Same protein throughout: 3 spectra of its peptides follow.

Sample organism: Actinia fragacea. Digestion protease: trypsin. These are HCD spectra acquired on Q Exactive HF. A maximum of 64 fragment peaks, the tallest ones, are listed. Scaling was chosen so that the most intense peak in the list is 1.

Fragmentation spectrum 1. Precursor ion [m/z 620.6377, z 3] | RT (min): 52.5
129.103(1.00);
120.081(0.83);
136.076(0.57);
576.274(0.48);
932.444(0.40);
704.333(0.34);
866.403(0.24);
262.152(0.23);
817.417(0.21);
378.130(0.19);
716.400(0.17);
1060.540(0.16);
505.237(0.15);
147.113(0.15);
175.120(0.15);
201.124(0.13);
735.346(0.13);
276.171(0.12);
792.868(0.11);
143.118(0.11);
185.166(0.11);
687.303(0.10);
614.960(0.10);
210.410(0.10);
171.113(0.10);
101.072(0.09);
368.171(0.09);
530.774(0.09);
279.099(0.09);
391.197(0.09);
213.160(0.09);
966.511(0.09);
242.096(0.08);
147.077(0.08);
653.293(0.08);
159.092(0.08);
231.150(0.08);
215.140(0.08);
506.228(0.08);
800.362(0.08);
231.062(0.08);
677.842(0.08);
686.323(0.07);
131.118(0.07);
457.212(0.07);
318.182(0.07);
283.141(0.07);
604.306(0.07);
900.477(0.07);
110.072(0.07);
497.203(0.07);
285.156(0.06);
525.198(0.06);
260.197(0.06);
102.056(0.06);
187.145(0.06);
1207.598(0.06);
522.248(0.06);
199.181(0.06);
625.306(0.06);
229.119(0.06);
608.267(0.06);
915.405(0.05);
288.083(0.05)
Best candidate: KFDDFFKDLQANESR
Confidence: 0.99
Alternatives: -
Explained peaks: imm Q 101.072, imm E 102.056, imm F 120.081, y1+ 175.120, int(DL-CO) 201.124, int(DL) 229.119, int(DD) 231.062, y2+ 262.152, b2+ 276.171, int(FDD) 378.130, b3+ 391.197, y4+ 505.237, b4+ 506.228, b8++ 522.248, int(FDDF) 525.198, y9++ 530.774, y5+ 576.274, y10++ 604.306, p-NH3+++ 614.960, b5+ 653.293, y11++ 677.842, y6-H2O+ 686.323, y6-NH3+ 687.303, y6+ 704.333, y13++ 792.868, b6+ 800.362, y7+ 817.417, y14++ 866.403, y8+ 932.444, y9+ 1060.540, y10+ 1207.598

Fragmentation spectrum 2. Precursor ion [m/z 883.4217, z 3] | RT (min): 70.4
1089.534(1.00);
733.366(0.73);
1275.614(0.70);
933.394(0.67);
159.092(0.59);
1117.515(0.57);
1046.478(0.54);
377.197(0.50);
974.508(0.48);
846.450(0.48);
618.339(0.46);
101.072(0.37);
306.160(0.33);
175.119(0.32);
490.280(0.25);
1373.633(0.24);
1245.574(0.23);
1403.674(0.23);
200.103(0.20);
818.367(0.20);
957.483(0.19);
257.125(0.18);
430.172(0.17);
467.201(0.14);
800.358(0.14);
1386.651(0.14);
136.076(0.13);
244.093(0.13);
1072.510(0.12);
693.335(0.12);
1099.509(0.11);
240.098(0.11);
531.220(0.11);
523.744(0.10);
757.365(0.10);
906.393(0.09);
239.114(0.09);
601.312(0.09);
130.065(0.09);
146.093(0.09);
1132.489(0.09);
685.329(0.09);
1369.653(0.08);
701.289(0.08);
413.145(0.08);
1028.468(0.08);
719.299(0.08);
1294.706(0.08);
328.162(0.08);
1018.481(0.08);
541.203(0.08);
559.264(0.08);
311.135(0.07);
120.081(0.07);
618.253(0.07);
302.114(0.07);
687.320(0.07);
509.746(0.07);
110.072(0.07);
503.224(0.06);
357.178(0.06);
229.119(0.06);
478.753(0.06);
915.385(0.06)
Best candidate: YTEHSTVDLAQQWDQLDQLAMR
Confidence: 0.99
Alternatives: -
Explained peaks: imm Q 101.072, imm H 110.072, imm Y 136.076, imm W 159.092, y1+ 175.119, int(AQ) 200.103, int(DL) 229.119, int(DQ) 244.093, int(QQ) 257.125, int(WD) 302.114, y2+ 306.160, int(AQQ) 328.162, int(DQL) 357.178, y3+ 377.197, int(QWD) 430.172, b8++ 467.201, y8-H2O++ 478.753, y4+ 490.280, a4+ 503.224, b9++ 523.744, b4+ 531.220, b10++ 559.264, y5-NH3+ 601.312, b5+ 618.253, y5+ 618.339, b12++ 687.320, y11-H2O++ 693.335, b6-H2O+ 701.289, b6+ 719.299, y6+ 733.366, y12-H2O++ 757.365, b7-H2O+ 800.358, b7+ 818.367, y7+ 846.450, b8-H2O+ 915.385, b8+ 933.394, y8-NH3+ 957.483, y8+ 974.508, a9+ 1018.481, b9-H2O+ 1028.468, b9+ 1046.478, y9-NH3+ 1072.510, y9+ 1089.534, b10-H2O+ 1099.509, b10+ 1117.515, b11+ 1245.574, y10+ 1275.614, b12+ 1373.633, y11-NH3+ 1386.651, y11+ 1403.674

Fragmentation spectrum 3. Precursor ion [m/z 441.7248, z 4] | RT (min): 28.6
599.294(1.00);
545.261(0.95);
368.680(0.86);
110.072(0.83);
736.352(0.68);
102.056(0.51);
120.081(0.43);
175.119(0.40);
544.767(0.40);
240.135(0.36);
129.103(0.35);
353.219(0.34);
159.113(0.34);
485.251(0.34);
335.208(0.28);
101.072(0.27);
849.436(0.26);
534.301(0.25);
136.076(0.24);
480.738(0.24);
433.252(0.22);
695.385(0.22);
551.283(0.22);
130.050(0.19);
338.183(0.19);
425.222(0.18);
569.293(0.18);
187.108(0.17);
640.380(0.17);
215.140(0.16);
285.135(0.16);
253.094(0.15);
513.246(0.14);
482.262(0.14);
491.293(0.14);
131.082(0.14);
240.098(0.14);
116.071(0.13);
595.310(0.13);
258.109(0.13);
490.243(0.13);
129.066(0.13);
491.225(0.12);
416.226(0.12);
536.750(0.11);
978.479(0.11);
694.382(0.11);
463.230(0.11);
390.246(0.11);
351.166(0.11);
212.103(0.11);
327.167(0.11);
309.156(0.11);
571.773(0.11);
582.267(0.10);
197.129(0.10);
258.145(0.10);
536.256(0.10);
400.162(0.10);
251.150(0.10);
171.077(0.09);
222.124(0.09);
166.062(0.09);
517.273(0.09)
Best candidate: EKLESAQEIHNFYR
Confidence: 0.99
Alternatives: -
Explained peaks: imm Q 101.072, a1+ 102.056, imm H 110.072, imm F 120.081, imm Y 136.076, y1+ 175.119, int(QE-H2O) 240.098, b2-H2O+ 240.135, int(IH) 251.150, int(QE) 258.109, b2+ 258.145, y2+ 338.183, b3-H2O+ 353.219, y5++ 368.680, y6++ 425.222, y7-H2O++ 480.738, b4-H2O+ 482.262, y3+ 485.251, y8-H2O++ 544.767, y8-NH3++ 545.261, b5-H2O+ 569.293, y4-NH3+ 582.267, y4+ 599.294, y5+ 736.352, y6+ 849.436, y7+ 978.479

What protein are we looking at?
Spectrin alpha chain, non-erythrocytic 1-like (LOC116308157, A0A6P8J9G7, Actinia tenebrosa).